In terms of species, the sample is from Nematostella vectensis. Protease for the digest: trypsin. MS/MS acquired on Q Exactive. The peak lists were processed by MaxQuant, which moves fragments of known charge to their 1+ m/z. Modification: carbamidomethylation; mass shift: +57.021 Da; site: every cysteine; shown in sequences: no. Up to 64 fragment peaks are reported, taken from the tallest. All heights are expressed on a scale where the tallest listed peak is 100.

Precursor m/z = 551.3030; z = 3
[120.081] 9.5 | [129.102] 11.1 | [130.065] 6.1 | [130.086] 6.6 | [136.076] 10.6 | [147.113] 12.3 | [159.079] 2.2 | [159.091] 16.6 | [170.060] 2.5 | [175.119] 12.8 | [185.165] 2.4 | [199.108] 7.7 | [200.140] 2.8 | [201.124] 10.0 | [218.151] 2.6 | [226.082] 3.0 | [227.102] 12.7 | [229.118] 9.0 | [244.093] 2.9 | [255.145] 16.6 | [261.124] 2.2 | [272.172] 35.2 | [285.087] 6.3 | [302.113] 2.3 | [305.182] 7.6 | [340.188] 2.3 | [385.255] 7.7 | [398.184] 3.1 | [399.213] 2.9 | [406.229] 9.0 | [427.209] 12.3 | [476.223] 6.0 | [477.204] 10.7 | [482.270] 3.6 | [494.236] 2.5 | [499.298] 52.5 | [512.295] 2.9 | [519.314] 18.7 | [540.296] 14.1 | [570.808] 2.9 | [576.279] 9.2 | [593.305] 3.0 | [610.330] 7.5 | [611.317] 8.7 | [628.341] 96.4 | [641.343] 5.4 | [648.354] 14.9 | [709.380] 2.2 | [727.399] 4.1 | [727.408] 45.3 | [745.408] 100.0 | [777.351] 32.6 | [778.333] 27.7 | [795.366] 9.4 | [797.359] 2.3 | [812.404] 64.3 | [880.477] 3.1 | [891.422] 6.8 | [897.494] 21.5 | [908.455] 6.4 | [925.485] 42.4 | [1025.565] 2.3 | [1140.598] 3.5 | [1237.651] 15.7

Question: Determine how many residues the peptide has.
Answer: 16 residues in total.

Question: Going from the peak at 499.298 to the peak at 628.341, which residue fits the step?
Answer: Gap of 129.043 observed, consistent with residue mass 129.043 for glutamate (E).

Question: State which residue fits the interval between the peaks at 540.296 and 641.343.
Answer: The peaks are 101.047 apart, matching threonine (T) with residue mass 101.048.

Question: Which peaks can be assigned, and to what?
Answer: 175.12 y1 | 272.17 y2 | 385.26 y3 | 499.30 y4 | 628.34 y5 | 727.41 y6 | 427.21 b4 | 540.30 b5 | 641.34 b6 | 812.40 b9 | 925.49 b10 | 255.15 y2-NH3 | 482.27 y4-NH3 | 610.33 y5-H2O | 611.32 y5-NH3 | 399.21 a4 | 512.30 a5 | 897.49 a10 | 201.12 VE-CO internal | 226.08 EN-H2O internal | 229.12 VE internal | 244.09 EN internal | 120.08 imm F

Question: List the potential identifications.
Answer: AFAHITGGGLVENIPR 0.99

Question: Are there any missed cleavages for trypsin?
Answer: None.

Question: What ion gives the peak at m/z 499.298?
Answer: The peak at m/z 499.298 is y4: the last 4 residues (NIPR), charge 1+.